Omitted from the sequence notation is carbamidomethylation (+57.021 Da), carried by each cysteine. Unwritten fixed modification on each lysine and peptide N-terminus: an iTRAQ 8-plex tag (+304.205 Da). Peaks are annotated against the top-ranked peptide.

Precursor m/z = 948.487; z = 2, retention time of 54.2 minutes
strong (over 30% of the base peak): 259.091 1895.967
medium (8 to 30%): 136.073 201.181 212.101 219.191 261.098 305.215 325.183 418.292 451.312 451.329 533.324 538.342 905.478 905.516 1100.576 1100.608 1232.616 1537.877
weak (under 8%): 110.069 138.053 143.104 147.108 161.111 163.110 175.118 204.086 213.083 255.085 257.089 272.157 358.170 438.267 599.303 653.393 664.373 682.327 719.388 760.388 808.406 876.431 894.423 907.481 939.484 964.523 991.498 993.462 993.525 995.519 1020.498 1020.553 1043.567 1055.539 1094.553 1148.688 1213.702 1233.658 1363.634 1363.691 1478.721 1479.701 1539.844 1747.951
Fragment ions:
175.118,y1
305.215,whole tag
418.292,b1
533.324,b2
664.373,b3
682.327,y11++
876.431,b5
905.516,y7
939.484,parent-H2O++
1232.616,y10
1363.634,y11
1895.967,parent
Call: IDMPDDWIGIFNR
Certainty: strong, 90%
Not ruled out: none in contention
Elemental formula: C79[13C]7H130N21[15N]O24S
Explained intensity: 33%
Bond coverage: 6 of 12
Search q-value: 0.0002

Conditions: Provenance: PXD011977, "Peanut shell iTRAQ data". Sampled organism(s): Arachis hypogaea. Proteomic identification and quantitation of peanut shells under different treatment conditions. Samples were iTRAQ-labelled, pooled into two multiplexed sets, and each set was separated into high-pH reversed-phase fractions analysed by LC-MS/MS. Recorded for this sample: run type: fraction series; material: shell; extract: high-pH reversed-phase peptide fraction; itraq channels: mixed treatment conditions. Proteins were cut into peptides with trypsin. Measured on TripleTOF 5600.